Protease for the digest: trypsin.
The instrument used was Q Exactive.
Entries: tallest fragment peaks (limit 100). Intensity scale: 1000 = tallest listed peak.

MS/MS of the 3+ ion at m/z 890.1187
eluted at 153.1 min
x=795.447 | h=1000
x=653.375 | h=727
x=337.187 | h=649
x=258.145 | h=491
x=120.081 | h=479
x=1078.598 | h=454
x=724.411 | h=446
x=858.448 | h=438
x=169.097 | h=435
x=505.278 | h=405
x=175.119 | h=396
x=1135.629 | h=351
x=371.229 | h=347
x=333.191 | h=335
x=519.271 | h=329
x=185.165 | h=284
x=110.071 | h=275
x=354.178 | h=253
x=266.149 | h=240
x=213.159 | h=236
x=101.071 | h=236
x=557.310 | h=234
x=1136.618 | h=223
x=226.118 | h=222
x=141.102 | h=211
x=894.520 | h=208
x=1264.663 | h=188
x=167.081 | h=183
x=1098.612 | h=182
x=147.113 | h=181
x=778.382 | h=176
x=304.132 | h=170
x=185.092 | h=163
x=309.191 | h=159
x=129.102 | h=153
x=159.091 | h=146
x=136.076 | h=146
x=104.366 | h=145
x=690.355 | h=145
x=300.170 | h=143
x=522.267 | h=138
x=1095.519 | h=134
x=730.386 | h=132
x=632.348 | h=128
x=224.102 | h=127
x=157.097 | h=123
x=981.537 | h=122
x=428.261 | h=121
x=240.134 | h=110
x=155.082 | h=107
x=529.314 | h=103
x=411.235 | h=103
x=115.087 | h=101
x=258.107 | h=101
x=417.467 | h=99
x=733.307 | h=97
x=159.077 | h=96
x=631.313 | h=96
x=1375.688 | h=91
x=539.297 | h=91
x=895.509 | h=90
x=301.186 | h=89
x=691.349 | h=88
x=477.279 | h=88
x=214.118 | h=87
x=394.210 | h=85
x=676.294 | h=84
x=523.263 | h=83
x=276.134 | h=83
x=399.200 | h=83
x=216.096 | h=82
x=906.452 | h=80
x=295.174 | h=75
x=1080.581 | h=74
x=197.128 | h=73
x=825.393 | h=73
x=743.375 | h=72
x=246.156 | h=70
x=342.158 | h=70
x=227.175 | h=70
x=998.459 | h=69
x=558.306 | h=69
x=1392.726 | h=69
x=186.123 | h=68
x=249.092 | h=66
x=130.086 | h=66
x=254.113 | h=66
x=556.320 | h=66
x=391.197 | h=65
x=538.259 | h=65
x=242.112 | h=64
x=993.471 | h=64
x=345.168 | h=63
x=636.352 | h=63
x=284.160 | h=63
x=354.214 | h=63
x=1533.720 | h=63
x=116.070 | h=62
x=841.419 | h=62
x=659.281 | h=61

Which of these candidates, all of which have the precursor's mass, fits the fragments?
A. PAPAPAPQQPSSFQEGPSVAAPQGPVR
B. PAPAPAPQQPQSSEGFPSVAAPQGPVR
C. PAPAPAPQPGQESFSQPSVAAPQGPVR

PAPAPAPQQPSSFQEGPSVAAPQGPVR, candidate A.

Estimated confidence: almost certain
Peak annotations: 101.071 -> Imm-Q; 120.081 -> Imm-F; 141.102 -> a2; 155.082 -> internal GP; 157.097 -> internal PS-CO; 167.081 -> internal PS-H2O; 169.097 -> b2; 175.119 -> y1; 185.092 -> internal PS; 186.123 -> y3^2+; 197.128 -> internal PV; 224.102 -> internal GPS-H2O; 226.118 -> internal PQ; 240.134 -> internal APA; 242.112 -> internal GPS; 258.107 -> internal QE; 258.145 -> internal SVA; 266.149 -> b3; 276.134 -> internal FQ; 284.160 -> internal PSV; 309.191 -> a4; 337.187 -> b4; 354.178 -> internal PQQ; 354.214 -> y3-NH3; 394.210 -> internal PAPQ; 411.235 -> y4-NH3; 428.261 -> y4; 477.279 -> a6; 505.278 -> b6; 522.267 -> internal PAPQQ; 538.259 -> internal PQQPS; 539.297 -> y5-NH3; 556.320 -> y5; 636.352 -> y6-NH3; 653.375 -> y6; 676.294 -> internal PSSFQE; 724.411 -> y7; 730.386 -> b8; 795.447 -> y8; 841.419 -> b9-NH3; 858.448 -> b9; 894.520 -> y9; 981.537 -> y10; 1078.598 -> y11; 1135.629 -> y12; 1264.663 -> y13; 1375.688 -> y14-NH3; 1392.726 -> y14; 1533.720 -> b15